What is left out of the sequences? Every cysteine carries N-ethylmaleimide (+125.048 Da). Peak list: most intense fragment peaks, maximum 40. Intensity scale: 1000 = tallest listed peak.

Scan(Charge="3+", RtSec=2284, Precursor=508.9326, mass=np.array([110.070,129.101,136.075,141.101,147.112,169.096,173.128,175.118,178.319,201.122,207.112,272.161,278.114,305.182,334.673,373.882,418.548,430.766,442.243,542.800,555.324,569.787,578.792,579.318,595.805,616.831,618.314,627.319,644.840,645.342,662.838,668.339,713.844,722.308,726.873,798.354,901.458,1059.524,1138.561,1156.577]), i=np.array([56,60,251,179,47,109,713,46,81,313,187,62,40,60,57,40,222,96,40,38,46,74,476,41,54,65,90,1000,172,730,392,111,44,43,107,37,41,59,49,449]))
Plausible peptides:
1. TVAPPGTSQMLHASK - 99%
Precursor error: -0.4 ppm
Bonds covered: 9 of 14
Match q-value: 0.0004
Neutral mass: 1523.776 Da
Residues the ladder does not order: T1-V2, G6-T7, S8-M10, A13-S14
Fragment ions:
y1	147.11
y3	305.18
y4	442.24
y5	555.32
y8	901.46
y10	1059.52
y11	1156.58
y11 2+	578.79
y12 2+	627.32
y12 3+	418.55
y13 2+	662.84
b2	201.12
b3	272.16
y1-H2O	129.10
y11-H2O	1138.56
y11-H2O 2+	569.79
y12-H2O 2+	618.31
a2	173.13
internal-AP-CO	141.10
internal-AP	169.10
imm H	110.07

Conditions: Species in the dataset: Yarrowia lipolytica and Rhodotorula toruloides. Sample conditions: strain: IFO0880; material: cells; method: label-free data-dependent acquisition, Orbitrap Fusion Lumos. Proteins were subjected to digestion with trypsin. Fragmentation technique: HCD.